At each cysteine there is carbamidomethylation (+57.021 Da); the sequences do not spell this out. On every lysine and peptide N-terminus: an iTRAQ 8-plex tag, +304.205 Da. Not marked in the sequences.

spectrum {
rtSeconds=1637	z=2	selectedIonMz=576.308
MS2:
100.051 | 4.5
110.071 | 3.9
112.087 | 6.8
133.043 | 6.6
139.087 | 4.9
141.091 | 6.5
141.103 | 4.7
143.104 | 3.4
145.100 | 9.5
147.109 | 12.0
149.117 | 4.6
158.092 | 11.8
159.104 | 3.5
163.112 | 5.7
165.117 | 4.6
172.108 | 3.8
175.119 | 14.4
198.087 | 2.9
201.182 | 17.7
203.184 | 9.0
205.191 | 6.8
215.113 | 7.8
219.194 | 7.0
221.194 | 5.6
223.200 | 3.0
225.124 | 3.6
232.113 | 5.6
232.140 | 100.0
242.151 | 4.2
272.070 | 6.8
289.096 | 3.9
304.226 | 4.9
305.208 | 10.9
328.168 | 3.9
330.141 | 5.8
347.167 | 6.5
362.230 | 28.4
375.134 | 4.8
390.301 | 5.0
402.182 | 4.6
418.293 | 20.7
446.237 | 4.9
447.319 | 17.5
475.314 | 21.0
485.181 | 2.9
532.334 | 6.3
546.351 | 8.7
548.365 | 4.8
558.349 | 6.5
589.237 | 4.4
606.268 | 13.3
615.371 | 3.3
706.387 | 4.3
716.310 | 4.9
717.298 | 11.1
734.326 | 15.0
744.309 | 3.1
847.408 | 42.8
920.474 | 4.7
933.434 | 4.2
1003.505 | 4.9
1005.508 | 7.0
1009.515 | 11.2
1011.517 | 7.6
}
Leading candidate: IQCVDGR - near certain
Formula: C40[13C]7H82N15[15N]O15S; Calculated monoisotopic mass: 1150.6071 Da; Intensity explained: 44%; From protein: Complement factor H (CFH, A0A452FF76); Residues: 670-676; Observed mass: 1150.601 Da; Residues whose order the peaks leave open: none
What each peak is:
112.087 → imm(R-NH3)
133.043 → imm(C(cam))
158.092 → y1-NH3
175.119 → y1
215.113 → y2-NH3
232.140 → y2
289.096 → int. QC
330.141 → y3-NH3
347.167 → y3
375.134 → int. CVD
390.301 → a1
418.293 → b1
446.237 → y4
546.351 → b2
589.237 → y5-NH3
606.268 → y5
706.387 → b3
716.310 → y6-H2O
717.298 → y6-NH3
734.326 → y6
920.474 → b5

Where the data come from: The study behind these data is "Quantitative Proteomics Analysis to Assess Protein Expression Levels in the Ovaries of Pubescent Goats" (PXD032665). Derived from Capra hircus. Recorded for this sample: strain: Anhui white goat; material: ovary; itraq mix: prepubertal and pubertal ovaries. The digesting enzyme was trypsin. Instrument = Q Exactive HF.